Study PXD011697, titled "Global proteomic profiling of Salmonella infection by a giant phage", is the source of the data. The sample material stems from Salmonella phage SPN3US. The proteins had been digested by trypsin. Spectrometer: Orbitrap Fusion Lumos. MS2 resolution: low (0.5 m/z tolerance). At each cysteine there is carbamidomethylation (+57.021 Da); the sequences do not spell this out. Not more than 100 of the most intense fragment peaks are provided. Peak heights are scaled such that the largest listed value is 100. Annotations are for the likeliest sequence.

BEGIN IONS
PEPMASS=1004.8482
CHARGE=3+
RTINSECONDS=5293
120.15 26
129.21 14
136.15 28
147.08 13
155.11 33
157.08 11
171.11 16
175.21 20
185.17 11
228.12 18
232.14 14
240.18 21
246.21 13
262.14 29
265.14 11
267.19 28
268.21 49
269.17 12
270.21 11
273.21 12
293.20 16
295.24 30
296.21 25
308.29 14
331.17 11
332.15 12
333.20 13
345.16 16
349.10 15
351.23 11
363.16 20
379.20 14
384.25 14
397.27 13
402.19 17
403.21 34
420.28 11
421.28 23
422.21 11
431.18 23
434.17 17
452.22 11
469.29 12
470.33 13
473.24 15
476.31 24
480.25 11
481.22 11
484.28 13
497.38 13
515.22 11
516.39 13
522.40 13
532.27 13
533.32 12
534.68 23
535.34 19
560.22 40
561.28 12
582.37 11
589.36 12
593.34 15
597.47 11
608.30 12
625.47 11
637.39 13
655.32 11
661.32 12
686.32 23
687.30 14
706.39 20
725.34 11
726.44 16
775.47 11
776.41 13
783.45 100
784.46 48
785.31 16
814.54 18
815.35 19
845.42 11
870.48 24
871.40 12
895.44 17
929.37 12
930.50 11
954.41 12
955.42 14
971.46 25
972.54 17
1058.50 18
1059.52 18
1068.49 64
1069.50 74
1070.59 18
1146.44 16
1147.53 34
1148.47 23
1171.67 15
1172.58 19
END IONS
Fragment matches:
136.15 → imm Y
147.08 → y1+
157.08 → b2+
262.14 → y2+
345.16 → y3-H2O+
363.16 → y3+
384.25 → b4+
469.29 → a5+
476.31 → y4+
480.25 → b5-NH3+
589.36 → y5+
608.30 → b6-NH3+
686.32 → y6+
726.44 → b7+
783.45 → y7+
784.46 → y7+ 13C
814.54 → y15++
870.48 → y8+
871.40 → y8+ 13C
954.41 → b9-NH3+ or y9-NH3+
971.46 → y9+ or b9+
1068.49 → b10+ or y10+
Call: GVLNLQTNMPDTTPGLYEPTSPPIITDK (99%)
Modifications: none
Molecular formula: C133H214N32O45S
Monoisotopic mass: 3011.5162 Da
Error: +2.2 ppm
Intensity explained: 29%
Bonds covered: 12 of 27
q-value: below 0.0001
Stretches of unproven order: G1-V2, L3-N4, L5-T7, N8-T13, P14-T20